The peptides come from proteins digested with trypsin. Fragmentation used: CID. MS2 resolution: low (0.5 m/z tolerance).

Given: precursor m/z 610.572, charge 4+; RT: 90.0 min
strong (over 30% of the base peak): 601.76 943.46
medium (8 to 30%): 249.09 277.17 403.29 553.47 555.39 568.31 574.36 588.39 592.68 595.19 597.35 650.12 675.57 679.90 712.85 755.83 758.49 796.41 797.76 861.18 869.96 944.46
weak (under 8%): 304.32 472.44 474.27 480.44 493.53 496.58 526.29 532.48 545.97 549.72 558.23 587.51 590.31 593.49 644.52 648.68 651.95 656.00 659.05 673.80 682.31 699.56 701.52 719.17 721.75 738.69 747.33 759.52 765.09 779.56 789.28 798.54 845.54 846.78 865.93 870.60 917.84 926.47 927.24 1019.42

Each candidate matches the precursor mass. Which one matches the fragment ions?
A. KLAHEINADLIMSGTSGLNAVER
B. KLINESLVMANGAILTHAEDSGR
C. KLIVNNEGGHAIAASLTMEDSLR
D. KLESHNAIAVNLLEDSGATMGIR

A

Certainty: very high
Peak assignments: 304.32 (y2), 403.29 (y3), 474.27 (y4), 545.97 (y11^2), 553.47 (b10^2), 588.39 (y5), 675.57 (b12^2), 679.90 (b20^3), 701.52 (y6), 712.85 (b21^3), 719.17 (b13^2), 755.83 (b22^3), 758.49 (y7), 759.52 (y7 13C), 845.54 (y8), 861.18 (b17-H2O^2), 869.96 (b17^2)